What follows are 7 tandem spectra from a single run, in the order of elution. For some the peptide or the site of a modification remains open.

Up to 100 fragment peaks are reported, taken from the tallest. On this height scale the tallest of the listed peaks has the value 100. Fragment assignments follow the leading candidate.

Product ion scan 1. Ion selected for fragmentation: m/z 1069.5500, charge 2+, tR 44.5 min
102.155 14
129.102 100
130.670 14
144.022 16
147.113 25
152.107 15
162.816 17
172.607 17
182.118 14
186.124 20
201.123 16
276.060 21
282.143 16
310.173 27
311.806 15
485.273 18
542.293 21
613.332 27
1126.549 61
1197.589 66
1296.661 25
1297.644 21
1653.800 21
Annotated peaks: y1 at 147.113, y2 at 310.173, y10 at 1126.549, y11 at 1197.589, y12 at 1296.661, b5 at 485.273, b6 at 542.293, y1-H2O at 129.102, b3-H2O at 282.143, a2 at 201.123, int(GK) at 186.124
ID: EVAGKGDALVAGGIC[Carbamidomethyl]QTSIYK selected as M+1 (confidence 90%)

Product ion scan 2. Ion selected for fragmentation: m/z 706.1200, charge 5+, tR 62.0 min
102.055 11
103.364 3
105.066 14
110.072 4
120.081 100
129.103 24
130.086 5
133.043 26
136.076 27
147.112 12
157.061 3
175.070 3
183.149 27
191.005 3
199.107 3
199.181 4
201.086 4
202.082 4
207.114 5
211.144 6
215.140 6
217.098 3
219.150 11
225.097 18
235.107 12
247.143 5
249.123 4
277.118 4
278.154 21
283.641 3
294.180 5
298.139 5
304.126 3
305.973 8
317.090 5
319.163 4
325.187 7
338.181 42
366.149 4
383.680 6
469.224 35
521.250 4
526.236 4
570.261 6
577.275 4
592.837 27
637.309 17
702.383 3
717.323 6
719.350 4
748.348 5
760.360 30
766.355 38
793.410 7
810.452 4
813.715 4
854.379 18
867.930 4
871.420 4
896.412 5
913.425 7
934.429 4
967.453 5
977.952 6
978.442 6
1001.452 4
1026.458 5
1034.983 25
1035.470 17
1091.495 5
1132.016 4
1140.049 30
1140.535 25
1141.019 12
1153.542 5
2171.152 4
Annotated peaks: y1 at 147.112, y2 at 278.154, y4 at 570.261, y5 at 717.323, y6 at 854.379, y7 at 967.453, y8 at 1153.542, y8(2+) at 577.275, y14(2+) at 934.429, y15(2+) at 977.952, y16(2+) at 1035.470, y18(2+) at 1140.535, b2 at 225.097, b3 at 338.181, b4 at 469.224, b5(2+) at 283.641, b6 at 637.309, b6(2+) at 319.163, b7 at 766.355, b7(2+) at 383.680, b8 at 913.425, y1-H2O at 129.103, y1-NH3 at 130.086, y4-NH3(2+) at 277.118, y13-H2O(2+) at 867.930, y16-H2O(2+) at 1026.458, y18-NH3(2+) at 1132.016, b7-H2O at 748.348, int(SS-H2O) at 157.061, int(SS) at 175.070, int(PL-CO) at 183.149, int(AE) at 201.086, int(FS-CO) at 207.114, int(PL) at 211.144, int(FS-H2O) at 217.098, int(FS) at 235.107, int(PAE) at 298.139, Imm-E at 102.055, Imm-H at 110.072, Imm-F at 120.081, Imm-C(cam) at 133.043, Imm-Y at 136.076
ID: SHIMPAEFSSC[Carbamidomethyl]PLN[Deamidated]SDEEVNKWLHFYEMK (confidence 65%); SHIMPAEFSSC[Carbamidomethyl]PLNSDEEVN[Deamidated]KWLHFYEMK (confidence 15%); SHIMPAEFSSC[Carbamidomethyl]PLNSDEEVNKWLHFYEMK selected as M+1 (confidence 10%)
The extra dalton could be deamidation or an isotope peak.

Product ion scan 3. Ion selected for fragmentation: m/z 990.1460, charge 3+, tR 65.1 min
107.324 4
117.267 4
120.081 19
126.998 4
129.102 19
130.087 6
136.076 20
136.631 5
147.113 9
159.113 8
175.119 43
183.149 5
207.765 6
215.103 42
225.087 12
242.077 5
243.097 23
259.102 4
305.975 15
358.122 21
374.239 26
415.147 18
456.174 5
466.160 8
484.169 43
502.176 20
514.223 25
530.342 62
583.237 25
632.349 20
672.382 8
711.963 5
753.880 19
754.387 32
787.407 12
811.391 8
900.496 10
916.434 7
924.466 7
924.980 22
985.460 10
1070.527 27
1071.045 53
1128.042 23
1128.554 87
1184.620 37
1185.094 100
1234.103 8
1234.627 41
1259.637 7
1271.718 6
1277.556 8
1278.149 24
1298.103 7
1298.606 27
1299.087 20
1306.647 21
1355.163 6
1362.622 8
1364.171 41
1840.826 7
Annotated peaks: y1 at 175.119, y5 at 530.342, y11(2+) at 632.349, y13(2+) at 753.880, y14(2+) at 811.391, y16(2+) at 924.466, y18(2+) at 1070.527, y19(2+) at 1128.042, y21(2+) at 1234.103, b2 at 243.097, b3 at 358.122, b4 at 415.147, b5 at 502.176, y24-NH3(2+) at 1355.163, b2-H2O at 225.087, b5-H2O at 484.169, b6-H2O at 583.237, a2 at 215.103, Imm-Y at 136.076, y13(2+)+i at 754.387
ID: [Acetyl]-AEDGSVIDYELIDQDARDLYDAGVKR (confidence 40%); something else (confidence 60%)

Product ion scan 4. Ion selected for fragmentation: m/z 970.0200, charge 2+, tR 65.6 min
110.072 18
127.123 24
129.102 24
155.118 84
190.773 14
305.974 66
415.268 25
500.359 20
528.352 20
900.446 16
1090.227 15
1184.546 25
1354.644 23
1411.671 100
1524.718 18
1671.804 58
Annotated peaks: y10 at 1184.546, y12 at 1354.644, y13 at 1411.671, y15 at 1671.804, b1 at 155.118, b3 at 415.268, b4 at 528.352, a1 at 127.123, a4 at 500.359
ID: [Delta:H(2)C(2)]-KLFIGGLSFETTDESLR (confidence 35%); something else (confidence 65%)

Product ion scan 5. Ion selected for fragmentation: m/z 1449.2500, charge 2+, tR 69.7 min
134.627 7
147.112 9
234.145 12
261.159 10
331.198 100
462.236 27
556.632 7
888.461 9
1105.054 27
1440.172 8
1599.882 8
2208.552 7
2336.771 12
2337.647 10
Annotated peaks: y1 at 147.112, y2 at 234.145, y3 at 331.198, y4 at 462.236, y20(2+) at 1105.054, b2 at 261.159, b14 at 1599.882
ID: IFAQLDSIIDDRVILSSSTSC[Carbamidomethyl]LMPSK selected as M+1 (confidence 90%)

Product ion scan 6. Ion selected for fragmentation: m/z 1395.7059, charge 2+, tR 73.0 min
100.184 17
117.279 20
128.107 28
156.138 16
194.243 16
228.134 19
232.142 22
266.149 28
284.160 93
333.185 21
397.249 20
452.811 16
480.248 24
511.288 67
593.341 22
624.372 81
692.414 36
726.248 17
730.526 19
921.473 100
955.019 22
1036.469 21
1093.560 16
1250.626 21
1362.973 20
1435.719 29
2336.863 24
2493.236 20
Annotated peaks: y2 at 232.142, y3 at 333.185, y4 at 480.248, y5 at 593.341, y6 at 692.414, y9 at 921.473, y12 at 1250.626, y14 at 1435.719, b2 at 284.160, b3 at 397.249, b4 at 511.288, b5 at 624.372, b2-H2O at 266.149, a1 at 128.107, int(LN) at 228.134
ID: [Acetyl]-LQLNIVEMKDENATLDGGDVLFTGR (confidence 90%)

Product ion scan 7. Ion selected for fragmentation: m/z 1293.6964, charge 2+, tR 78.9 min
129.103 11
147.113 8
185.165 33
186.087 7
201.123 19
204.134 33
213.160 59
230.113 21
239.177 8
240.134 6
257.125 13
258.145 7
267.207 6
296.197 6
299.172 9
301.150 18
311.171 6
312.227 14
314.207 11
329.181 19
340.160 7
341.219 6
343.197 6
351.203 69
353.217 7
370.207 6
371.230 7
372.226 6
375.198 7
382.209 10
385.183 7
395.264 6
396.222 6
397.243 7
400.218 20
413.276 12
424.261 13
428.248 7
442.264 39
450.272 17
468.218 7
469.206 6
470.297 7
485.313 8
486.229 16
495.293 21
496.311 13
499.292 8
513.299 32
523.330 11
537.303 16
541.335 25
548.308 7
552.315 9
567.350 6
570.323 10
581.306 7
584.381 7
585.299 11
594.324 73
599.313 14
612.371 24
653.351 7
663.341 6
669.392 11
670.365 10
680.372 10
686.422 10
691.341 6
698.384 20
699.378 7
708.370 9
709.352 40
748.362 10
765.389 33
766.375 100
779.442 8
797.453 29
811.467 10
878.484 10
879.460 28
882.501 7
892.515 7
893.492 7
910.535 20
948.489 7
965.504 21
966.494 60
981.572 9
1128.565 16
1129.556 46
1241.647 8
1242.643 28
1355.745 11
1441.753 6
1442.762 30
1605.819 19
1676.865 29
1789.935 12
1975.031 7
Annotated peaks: y1 at 147.113, y2 at 204.134, y3 at 351.203, y4 at 450.272, y5 at 537.303, y6 at 594.324, y7 at 709.352, y8 at 766.375, y9 at 879.460, y10 at 966.494, y11 at 1129.556, y12 at 1242.643, y14 at 1442.762, y15 at 1605.819, y16 at 1676.865, y17 at 1789.935, y19 at 1975.031, b2 at 213.160, b3 at 312.227, b4 at 413.276, b5 at 470.297, b6 at 541.335, b7 at 612.371, b8 at 669.392, b9 at 797.453, b10 at 910.535, b11 at 981.572, y1-H2O at 129.103, y7-H2O at 691.341, y8-H2O at 748.362, y10-H2O at 948.489, b4-H2O at 395.264, b6-H2O at 523.330, b9-H2O at 779.442, a2 at 185.165, a7 at 584.381, int(GQ) at 186.087, int(VT) at 201.123, int(TGA) at 230.113, int(VTG-H2O) at 240.134, int(AGQ) at 257.125, int(VTG) at 258.145, int(LVT-H2O) at 296.197, int(GQI) at 299.172, int(TGAA) at 301.150, int(LVT) at 314.207, int(VTGA) at 329.181, int(AGQI) at 370.207, int(LVTG) at 371.230
ID: VLVTGAAGQIAYSLLYSIGN[Deamidated]GSVFGK (confidence 95%)

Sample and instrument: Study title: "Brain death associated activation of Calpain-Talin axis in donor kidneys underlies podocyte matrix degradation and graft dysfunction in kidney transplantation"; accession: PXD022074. organism=Homo sapiens. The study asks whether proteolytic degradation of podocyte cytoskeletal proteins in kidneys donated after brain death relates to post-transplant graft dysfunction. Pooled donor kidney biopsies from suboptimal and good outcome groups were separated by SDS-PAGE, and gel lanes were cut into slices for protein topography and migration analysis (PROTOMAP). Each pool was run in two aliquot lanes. The digesting enzyme was trypsin. Acquired on Q Exactive HF.